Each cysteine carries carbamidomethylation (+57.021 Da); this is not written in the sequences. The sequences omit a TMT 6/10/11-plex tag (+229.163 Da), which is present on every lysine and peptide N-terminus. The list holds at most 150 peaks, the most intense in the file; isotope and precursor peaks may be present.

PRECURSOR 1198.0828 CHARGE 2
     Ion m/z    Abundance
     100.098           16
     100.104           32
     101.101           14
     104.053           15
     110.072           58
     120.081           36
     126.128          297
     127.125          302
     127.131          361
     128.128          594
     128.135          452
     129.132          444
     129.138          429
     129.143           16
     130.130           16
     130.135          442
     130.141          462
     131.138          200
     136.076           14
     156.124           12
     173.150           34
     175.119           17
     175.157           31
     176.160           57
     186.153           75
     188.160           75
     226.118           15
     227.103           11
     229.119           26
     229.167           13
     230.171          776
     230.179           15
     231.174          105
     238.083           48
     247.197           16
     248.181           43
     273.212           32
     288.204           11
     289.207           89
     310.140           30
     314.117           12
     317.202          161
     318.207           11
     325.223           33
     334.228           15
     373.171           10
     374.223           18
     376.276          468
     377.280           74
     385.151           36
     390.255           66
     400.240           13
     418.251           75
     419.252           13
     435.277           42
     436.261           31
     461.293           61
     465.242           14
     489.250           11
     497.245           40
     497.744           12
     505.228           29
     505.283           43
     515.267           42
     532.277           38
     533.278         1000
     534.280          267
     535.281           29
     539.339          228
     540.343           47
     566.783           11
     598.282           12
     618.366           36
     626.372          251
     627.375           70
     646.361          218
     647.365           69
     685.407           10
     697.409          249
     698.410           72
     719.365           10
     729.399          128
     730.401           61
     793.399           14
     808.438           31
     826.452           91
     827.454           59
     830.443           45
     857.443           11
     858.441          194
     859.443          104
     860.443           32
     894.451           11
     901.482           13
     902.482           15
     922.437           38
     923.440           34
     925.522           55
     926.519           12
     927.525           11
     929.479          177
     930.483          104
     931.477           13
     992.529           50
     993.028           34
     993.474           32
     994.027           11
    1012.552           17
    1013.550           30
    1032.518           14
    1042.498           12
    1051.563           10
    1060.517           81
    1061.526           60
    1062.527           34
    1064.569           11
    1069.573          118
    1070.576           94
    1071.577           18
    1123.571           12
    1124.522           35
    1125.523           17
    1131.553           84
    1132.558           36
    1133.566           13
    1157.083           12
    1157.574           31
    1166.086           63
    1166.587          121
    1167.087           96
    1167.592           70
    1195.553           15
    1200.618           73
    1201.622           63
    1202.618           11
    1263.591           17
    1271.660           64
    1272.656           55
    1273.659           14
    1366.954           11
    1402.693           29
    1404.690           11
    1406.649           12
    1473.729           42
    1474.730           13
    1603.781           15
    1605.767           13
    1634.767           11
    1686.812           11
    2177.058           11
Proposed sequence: STDLM[Oxidation]EAMAMGSVEASYK (confident, 99%)
PTMs: oxidation on M5
Monoisotopic mass: 2394.1523 Da
Precursor mass error: -0.5 ppm
Explained intensity: 88%
Cleavages seen: 17 of 17
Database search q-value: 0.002
Protein: Isoform M1 of Pyruvate kinase PKM (Pkm, P52480-2)
Organism: Mus musculus
Precursor neutral mass: 2394.151 Da
Specificity: one end was not made by the enzyme
Residues the ladder does not order: none
Peak identities: 533.278 b3 | 230.171 whole tag | 128.128 reporter ion | 376.276 y1 | 130.141 reporter ion | 128.135 reporter ion | 129.132 reporter ion | 130.135 reporter ion | 129.138 reporter ion | 127.131 reporter ion | 127.125 reporter ion | 126.128 reporter ion | 534.280 b3 13C | 626.372 y3 | 697.409 y4 | 539.339 y2 | 646.361 b4 | 131.138 reporter ion | 858.441 b6-CH4SO | 929.479 b7-CH4SO | 317.202 b1 | 729.399 b5-CH4SO | 1166.587 precursor-CH4SO(2+) 13C | 1069.573 y8 | 231.174 whole tag 13C | 859.443 b6-CH4SO 13C | 930.483 b7-CH4SO 13C | 1167.087 precursor-CH4SO(2+) 13C2 | 1070.576 y8 13C | 826.452 y5 | 289.207 a1 | 1131.553 b9-CH4SO | 1060.517 b8-CH4SO | 418.251 b2 | 377.280 y1 13C | 1200.618 y9 | 698.410 y4 13C | 627.375 y3 13C | 1167.592 precursor-CH4SO(2+) 13C3 | 647.365 b4 13C | 390.255 a2 | 1271.660 y10 | 1166.086 precursor-CH4SO(2+) | 1201.622 y9 13C | 730.401 b5-CH4SO 13C | 1061.526 b8-CH4SO 13C | 827.454 y5 13C | 1272.656 y10 13C | 925.522 y6 | 540.343 y2 13C | 505.283 a3 | 515.267 b3-H2O | 1473.729 y12 | 922.437 b6 | 618.366 a4 | 1132.558 b9-CH4SO 13C | 1124.522 b8 | 1062.527 b8-CH4SO 13C2 | 923.440 b6 13C | 860.443 b6-CH4SO 13C2 | 993.474 b7 | 808.438 y5-H2O | 535.281 b3 13C2 | 1402.693 y11 | 229.119 int. DL | 1071.577 y8 13C2 | 1125.523 b8 13C | 1012.552 y7 | 129.143 reporter ion | 130.130 reporter ion | 1195.553 b9 | 104.053 Imm-M | 136.076 Imm-Y | 793.399 b5 | 1273.659 y10 13C2 | 400.240 b2-H2O | 419.252 b2 13C | 1474.730 y12 13C | 1133.566 b9-CH4SO 13C2 | 926.519 y6 13C | 1406.649 b12-CH4SO | 318.207 b1 13C | 1634.767 b14-CH4SO | 927.525 y6 13C2 | 1202.618 y9 13C2 | 894.451 a6 | 373.171 int. GSVE | 1051.563 y8-H2O

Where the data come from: Sample species: Mus musculus. Sample details: strain: C57BL/6 background; material: tibialis anterior muscle; health: mixed: healthy and Duchenne muscular dystrophy models; multiplexed genotypes: wild type, mdx, mdx52 (3 mice each); fraction: IEF fraction 24. Digestion: trypsin. Instrument: Q Exactive, HCD.